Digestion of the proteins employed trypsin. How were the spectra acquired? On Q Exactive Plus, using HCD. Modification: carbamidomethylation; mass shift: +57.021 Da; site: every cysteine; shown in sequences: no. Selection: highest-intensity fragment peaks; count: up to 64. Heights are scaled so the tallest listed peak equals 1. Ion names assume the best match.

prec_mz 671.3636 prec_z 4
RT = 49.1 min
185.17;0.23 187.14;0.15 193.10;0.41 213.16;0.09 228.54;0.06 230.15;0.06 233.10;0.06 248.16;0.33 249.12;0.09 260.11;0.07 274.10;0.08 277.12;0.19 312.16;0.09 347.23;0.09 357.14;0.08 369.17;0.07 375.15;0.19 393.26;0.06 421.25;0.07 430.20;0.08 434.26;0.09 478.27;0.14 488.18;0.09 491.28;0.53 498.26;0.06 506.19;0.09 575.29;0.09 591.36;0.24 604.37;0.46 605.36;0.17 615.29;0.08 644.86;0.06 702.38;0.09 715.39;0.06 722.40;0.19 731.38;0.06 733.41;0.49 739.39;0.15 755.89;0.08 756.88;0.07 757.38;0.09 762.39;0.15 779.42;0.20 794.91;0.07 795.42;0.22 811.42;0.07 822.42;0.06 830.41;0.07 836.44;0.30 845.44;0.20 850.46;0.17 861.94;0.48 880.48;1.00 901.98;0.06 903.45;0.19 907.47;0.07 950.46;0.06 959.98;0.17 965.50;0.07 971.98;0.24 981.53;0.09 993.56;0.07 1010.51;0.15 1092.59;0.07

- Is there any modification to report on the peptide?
  No, there is none to report.

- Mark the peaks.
  - a2, 185.17
- b2, 213.16
- y2-H2O, 230.15
- y2, 248.16
- int(FE-CO), 249.12
- int(MGA), 260.11
- int(FE), 277.12
- int(PVD), 312.16
- y3, 347.23
- int(PVDG), 369.17
- a4, 393.26
- b4, 421.25
- y4, 434.26
- b5, 478.27
- y5, 491.28
- b6, 591.36
- y6, 604.37
- b14++, 644.86
- b15++, 702.38
- y7-H2O, 715.39
- b7, 722.40
- b22+++, 731.38
- y7, 733.41
- b8, 779.42
- b17++, 794.91
- b18-H2O++, 836.44
- b18++, 845.44
- b9, 850.46
- y8, 880.48
- b19++, 901.98
- b10, 907.47
- y9, 993.56
- b12, 1092.59

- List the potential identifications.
  VIAHGLMGAGGKPVDGQTLFEIGSVTK
Estimated confidence: 0.99
Next best: none

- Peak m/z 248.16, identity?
  What appears at m/z 248.16 is y2, namely the last 2 residues (TK), charge 1+.

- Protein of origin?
  Beta-lactamase family protein (CCNA_03603, A0A0H3CDJ1), residues 74 to 100.

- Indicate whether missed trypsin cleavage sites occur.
  No.

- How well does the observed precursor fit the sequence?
  The theoretical value, m/z 671.3625, yields a relative error of +1.6 ppm.